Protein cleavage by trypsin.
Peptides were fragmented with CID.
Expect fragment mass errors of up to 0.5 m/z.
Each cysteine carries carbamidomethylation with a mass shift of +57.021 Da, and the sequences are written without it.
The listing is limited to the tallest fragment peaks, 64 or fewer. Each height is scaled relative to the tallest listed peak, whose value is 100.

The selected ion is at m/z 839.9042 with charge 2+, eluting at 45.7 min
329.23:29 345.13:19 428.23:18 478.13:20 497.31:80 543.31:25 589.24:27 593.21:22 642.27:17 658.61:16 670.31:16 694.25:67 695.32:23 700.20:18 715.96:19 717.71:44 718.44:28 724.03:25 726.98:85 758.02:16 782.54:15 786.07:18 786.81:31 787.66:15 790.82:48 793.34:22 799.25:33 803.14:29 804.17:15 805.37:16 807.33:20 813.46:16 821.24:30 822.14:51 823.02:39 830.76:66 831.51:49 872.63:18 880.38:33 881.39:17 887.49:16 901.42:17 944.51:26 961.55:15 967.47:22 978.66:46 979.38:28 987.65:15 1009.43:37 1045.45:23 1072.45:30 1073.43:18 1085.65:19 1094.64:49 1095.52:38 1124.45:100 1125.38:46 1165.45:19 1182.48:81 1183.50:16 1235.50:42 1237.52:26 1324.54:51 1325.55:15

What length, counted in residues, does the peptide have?
15 residues in total.

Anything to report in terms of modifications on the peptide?
No, none.

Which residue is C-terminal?
Lysine, symbol K.

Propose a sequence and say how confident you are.
ILQSLDESVTDSDEK, near certain

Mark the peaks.
y4 (478.13); y5 (593.21); y6 (694.25); y7 (793.34); y8 (880.38); y9 (1009.43); y10 (1124.45); y11 (1237.52); y12 (1324.54); y13++ (726.98); b6 (670.31); b7 (799.25); b9-H2O (967.47); a6 (642.27); parent-H2O++ (830.76); y6 iso1 (695.32); y8 iso1 (881.39); y10 iso1 (1125.38); y12 iso1 (1325.55)